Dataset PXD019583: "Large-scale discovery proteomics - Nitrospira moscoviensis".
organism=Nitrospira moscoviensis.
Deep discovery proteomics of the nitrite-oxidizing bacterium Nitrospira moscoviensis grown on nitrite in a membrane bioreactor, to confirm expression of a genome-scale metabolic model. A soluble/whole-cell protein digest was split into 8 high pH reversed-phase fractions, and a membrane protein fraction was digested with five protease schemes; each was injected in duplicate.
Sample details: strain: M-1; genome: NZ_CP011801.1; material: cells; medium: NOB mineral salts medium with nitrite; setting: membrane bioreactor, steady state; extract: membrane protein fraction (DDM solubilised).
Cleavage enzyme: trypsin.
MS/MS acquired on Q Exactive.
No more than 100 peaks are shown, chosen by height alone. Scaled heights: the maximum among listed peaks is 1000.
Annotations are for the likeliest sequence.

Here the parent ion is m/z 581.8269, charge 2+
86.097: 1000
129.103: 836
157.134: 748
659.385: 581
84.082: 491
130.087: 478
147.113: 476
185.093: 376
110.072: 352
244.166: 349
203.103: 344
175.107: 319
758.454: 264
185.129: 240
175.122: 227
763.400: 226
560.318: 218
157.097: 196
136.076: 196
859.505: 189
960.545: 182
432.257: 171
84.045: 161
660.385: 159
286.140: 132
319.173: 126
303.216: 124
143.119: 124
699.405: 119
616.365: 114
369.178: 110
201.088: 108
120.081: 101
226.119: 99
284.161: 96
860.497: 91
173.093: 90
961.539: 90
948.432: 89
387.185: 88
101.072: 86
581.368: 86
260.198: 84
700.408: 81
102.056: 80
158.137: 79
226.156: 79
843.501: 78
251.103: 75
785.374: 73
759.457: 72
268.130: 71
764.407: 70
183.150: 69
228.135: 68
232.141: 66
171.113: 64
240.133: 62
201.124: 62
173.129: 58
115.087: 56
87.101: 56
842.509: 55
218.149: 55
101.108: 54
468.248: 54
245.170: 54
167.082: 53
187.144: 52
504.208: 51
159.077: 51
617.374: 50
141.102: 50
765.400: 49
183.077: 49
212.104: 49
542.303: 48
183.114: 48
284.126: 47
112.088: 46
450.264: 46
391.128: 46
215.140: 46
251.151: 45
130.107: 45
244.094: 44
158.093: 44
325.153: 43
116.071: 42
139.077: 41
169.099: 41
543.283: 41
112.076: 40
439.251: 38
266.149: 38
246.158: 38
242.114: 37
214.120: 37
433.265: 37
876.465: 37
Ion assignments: 84.045 is immonium Q-NH3; 86.097 is immonium L/I; 87.101 is immonium L/I iso1; 101.072 is immonium Q; 112.088 is immonium R-NH3; 158.093 is y1-NH3; 175.107 is a2; 175.122 is y1; 185.093 is b2-H2O; 203.103 is b2; 232.141 is y2; 286.140 is b3-H2O; 319.173 is y3; 387.185 is b4-H2O; 432.257 is y4; 433.265 is y4 iso1; 542.303 is y5-H2O; 560.318 is y5; 659.385 is y6; 660.385 is y6 iso1; 758.454 is y7; 759.457 is y7 iso1; 859.505 is y8; 960.545 is y9
Assignment: TTTTVVQLSGR
How sure: near certain
Molecular formula: C48H87N15O18
Error: +3.3 ppm
Explained intensity: 36%
Taxon: Nitrospira moscoviensis
Order taken from the database: none